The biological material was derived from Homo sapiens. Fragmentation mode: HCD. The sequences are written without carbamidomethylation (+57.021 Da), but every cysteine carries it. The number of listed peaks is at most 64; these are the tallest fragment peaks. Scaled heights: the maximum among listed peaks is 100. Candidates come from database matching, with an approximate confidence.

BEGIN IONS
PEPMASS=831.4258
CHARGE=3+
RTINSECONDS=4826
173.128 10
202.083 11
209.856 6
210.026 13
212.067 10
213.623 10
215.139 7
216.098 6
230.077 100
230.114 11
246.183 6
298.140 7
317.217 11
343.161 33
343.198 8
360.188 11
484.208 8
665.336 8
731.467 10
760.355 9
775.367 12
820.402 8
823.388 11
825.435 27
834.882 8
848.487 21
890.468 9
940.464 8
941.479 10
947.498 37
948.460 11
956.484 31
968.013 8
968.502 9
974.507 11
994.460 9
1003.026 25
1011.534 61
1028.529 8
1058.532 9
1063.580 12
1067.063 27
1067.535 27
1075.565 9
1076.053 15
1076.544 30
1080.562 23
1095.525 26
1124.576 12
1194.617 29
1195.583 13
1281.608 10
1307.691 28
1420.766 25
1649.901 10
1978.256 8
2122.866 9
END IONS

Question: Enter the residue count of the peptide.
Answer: 23 amino acid residues.

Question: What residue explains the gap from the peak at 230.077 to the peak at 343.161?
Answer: The spacing of 113.084 matches leucine or isoleucine (L/I), whose residue mass is 113.084.

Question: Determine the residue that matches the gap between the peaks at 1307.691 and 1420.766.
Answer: The residue matching the gap of 113.075 is leucine or isoleucine (L/I), residue mass 113.084.

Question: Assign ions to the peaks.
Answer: {"y3": 317.217, "y8": 848.487, "y10": 1080.562, "y11": 1194.617, "y12": 1307.691, "y13": 1420.766, "y15": 1649.901, "y15^2": 825.435, "y18^2": 968.013, "y19^2": 1011.534, "y20^2": 1075.565, "b2": 230.077, "b3": 343.161, "y19-NH3^2": 1003.026, "b2-H2O": 212.067, "b12-NH3": 1281.608, "a2": 202.083, "internal QS": 216.098, "internal TQ": 230.114, "internal TQL": 343.198}

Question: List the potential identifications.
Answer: DNLQSGEVTQLLNTMGHHTVGLK
Estimated confidence: near certain
Other contenders: none

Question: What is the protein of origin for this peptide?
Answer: Neuroblast differentiation-associated protein AHNAK (AHNAK, Q09666), residues 63 to 85.

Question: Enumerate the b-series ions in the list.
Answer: b2 and b3.

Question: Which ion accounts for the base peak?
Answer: The peak at m/z 230.077 is assigned to b2, which represents the first 2 residues (DN), charge 1+.

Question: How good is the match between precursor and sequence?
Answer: Computed m/z 831.4236, giving +2.7 ppm error.